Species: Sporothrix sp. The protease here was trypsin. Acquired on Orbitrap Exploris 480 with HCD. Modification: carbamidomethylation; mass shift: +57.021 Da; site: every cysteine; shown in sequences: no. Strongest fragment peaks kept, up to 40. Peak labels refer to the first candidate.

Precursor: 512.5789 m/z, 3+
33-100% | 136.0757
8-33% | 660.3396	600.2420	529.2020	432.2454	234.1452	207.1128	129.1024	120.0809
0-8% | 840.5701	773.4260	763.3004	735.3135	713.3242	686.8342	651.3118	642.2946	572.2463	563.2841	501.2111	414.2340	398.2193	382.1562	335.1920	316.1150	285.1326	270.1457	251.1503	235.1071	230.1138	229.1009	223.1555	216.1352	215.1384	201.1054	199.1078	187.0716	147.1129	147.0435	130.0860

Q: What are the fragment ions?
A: y1 +K 147.11, y2 +S 234.15, y3 +T 335.19, y4 +P 432.25, y5 +M 563.28, y6 +P 660.34, y7 +I 773.43, y11²⁺ 651.31, y12²⁺ +A 686.83, b2 +YA 235.11, b6 763.30, b6²⁺ 382.16, y1-H2O 129.10, y1-NH3 130.09, y2-H2O 216.14, y4-H2O 414.23, a2 207.11, a6 735.31, int. AD 187.07, int. PT 199.11, int. PM-CO 201.11, int. HI-CO 223.16, int. PM 229.10, int. HI 251.15, int. FH 285.13, int. ADE 316.12, int. FHI 398.22, int. DEFH 529.20, imm F 120.08, imm Y 136.08

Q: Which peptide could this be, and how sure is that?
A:
* YADEFHIPMPTSK	firm, 99%

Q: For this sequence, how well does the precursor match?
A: The deviation from the calculated m/z of 512.5781 is +1.5 ppm.

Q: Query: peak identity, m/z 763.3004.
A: The peak at m/z 763.3004 belongs to b6, i.e. the first 6 residues (YADEFH), charge 1+.

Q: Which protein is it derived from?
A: HMG box domain-containing protein (SEUCBS140593_004872, A0ABP0BRX7, Sporothrix eucalyptigena), residues 202 to 214.